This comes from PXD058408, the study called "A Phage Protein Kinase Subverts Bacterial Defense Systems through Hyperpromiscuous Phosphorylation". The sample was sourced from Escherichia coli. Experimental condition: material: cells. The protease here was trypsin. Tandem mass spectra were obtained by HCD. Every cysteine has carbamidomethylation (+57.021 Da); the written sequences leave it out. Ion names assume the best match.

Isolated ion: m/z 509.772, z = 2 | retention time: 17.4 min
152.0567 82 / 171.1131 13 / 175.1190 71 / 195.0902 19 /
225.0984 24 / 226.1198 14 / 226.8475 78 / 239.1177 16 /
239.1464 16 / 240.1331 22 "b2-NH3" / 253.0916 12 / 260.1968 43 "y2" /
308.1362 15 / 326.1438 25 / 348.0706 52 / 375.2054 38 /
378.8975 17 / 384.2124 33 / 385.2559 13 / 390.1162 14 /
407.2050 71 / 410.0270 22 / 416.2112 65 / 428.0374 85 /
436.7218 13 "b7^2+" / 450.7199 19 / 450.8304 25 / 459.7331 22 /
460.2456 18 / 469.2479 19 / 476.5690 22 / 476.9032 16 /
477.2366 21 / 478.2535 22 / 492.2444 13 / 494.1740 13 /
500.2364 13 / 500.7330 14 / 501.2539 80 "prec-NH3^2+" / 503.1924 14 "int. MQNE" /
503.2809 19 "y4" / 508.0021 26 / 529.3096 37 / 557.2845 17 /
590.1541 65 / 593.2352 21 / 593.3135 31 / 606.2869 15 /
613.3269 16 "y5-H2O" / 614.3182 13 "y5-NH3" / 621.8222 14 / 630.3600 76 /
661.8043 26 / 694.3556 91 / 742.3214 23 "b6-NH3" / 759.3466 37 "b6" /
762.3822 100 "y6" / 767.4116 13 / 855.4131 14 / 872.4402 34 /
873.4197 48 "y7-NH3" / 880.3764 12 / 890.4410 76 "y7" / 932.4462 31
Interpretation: KQMQNELK (prob. 99%)
Chemical formula: C42H75N13O14S
Monoisotopic mass: 1017.5277 Da
Explained intensity: 24%
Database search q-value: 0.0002
Source protein: Spermidine/putrescine import ATP-binding protein PotA (potA, P69876)
Neutral mass: 1017.529 Da